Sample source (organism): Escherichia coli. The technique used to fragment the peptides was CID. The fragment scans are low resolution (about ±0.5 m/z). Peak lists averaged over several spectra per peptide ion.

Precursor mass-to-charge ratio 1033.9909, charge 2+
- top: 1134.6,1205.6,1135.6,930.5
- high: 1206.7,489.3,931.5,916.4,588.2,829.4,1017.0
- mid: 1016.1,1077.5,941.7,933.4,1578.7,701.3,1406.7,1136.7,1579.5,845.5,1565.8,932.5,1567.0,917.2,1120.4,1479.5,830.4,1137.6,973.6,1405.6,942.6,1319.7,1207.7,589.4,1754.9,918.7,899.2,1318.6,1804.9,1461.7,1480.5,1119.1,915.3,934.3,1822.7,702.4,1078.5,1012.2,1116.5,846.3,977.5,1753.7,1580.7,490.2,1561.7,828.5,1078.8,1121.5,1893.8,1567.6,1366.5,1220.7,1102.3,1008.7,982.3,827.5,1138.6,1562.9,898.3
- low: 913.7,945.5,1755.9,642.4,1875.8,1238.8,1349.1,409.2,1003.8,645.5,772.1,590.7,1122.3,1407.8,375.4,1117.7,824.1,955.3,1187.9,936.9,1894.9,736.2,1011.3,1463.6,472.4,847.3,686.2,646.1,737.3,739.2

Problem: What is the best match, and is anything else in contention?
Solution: NAQGMC[+57.0215]SLAGFTQIVNEAR
Confidence: 0.99

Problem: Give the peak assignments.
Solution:
mz,ion
489.3,y4
490.2,y4 13C
588.2,y5
701.3,y6
702.4,y6 13C
829.4,y7
830.4,y7 13C
915.3,b9-18
916.4,b9-17
930.5,y8
931.5,y8 13C
933.4,b9
934.3,b9 13C
941.7,y17^2
1077.5,y9
1078.5,y9 13C
1116.5,y10-18
1117.7,y10-18 13C
1120.4,b11-17
1121.5,b11-17 13C
1134.6,y10
1135.6,y10 13C
1205.6,y11
1206.7,y11 13C
1318.6,y12
1366.5,b13
1405.6,y13
1461.7,b14-18
1479.5,b14
1480.5,b14 13C
1561.7,b15-17
1565.8,y14
1567.0,y14 13C
1578.7,b15
1579.5,b15 13C
1875.8,b18-17